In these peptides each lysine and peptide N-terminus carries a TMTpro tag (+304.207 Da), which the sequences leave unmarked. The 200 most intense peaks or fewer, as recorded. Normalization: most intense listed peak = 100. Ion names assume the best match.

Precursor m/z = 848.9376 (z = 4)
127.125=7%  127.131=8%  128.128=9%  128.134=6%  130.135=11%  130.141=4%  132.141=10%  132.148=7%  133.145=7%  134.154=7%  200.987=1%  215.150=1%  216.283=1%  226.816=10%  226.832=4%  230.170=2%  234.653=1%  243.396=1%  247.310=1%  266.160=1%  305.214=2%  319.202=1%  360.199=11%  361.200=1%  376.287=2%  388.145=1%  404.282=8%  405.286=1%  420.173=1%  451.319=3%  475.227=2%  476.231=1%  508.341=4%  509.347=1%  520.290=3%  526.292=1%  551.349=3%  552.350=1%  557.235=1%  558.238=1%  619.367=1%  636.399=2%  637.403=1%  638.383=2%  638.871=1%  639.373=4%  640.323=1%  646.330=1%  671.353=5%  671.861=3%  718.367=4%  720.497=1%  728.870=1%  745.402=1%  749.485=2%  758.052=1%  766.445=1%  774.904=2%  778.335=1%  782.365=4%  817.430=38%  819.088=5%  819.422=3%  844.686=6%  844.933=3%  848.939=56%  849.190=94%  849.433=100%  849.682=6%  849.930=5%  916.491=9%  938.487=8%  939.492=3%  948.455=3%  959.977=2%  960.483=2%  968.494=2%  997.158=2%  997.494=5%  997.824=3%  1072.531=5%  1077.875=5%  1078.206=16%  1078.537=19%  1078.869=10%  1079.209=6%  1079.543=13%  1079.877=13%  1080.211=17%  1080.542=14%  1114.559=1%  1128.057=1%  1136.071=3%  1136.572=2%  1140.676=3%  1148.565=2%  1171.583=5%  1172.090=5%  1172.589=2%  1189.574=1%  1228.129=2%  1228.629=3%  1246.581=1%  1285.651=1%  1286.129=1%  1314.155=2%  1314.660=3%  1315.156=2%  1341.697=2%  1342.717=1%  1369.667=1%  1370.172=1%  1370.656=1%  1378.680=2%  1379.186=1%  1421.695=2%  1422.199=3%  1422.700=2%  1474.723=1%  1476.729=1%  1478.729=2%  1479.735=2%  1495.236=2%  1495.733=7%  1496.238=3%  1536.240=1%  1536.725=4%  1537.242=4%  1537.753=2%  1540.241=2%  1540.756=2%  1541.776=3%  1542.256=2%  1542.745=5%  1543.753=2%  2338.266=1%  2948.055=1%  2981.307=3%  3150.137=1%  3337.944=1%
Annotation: y3 360.199; y4 475.227; y9 1341.697; y9++ 671.353; y10++ 728.870; y14++ 968.494; y17++ 1136.071; y18++ 1171.583; y19++ 1228.129; y19+++ 819.088; y20++ 1285.651; y21++ 1314.155; y23++ 1421.695; y24++ 1495.236; y24+++ 997.158; b1 404.282; b2 551.349; b3 638.383; b4 766.445; b6 938.487; y14-NH3++ 959.977; y22-NH3++ 1369.667; a1 376.287; parent-NH3++++ 844.686; parent++++ 848.939; internal SQGD 388.145; tag ion 305.214; reporter ion 127.125; reporter ion 127.131; reporter ion 128.128; reporter ion 128.134; reporter ion 130.135; reporter ion 130.141; reporter ion 132.141; reporter ion 132.148; reporter ion 133.145; reporter ion 134.154; y3 isotope 361.200; b1 isotope 405.286; y4 isotope 476.231; b2 isotope 552.350; y9++ isotope 671.861; y19+++ isotope 819.422; parent-NH3++++ isotope 844.933; parent++++ isotope 849.190; parent++++ 2nd isotope 849.433; parent++++ 3rd isotope 849.682; b6 isotope 939.492; y14-NH3++ isotope 960.483; y24+++ isotope 997.494; y24+++ 2nd isotope 997.824; y17++ isotope 1136.572; y18++ isotope 1172.090; y18++ 2nd isotope 1172.589; y19++ isotope 1228.629; y21++ isotope 1314.660; y21++ 2nd isotope 1315.156; y22-NH3++ isotope 1370.172; y23++ isotope 1422.199; y23++ 2nd isotope 1422.700; y24++ isotope 1495.733; y24++ 2nd isotope 1496.238
Top hit: VFSQGDIASFTPRPEDGKTFEDNAR [0.99]
Formula: C137[13C]14H232N36[15N]4O48
Precursor mass error: -2.4 ppm
Bond coverage: 13 of 24
Stretches of unproven order: S9-T11, P12-E15, G17-E21, N23-R25

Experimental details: Sample source (organism): Bdellovibrio bacteriovorus HD100. Sample details: strain: HD100 and K-12 MG1655; material: cell pellet; genotype: wild type; medium: Ca/HEPES buffer. The peptides come from proteins digested with trypsin. These spectra were measured on Orbitrap Fusion Lumos.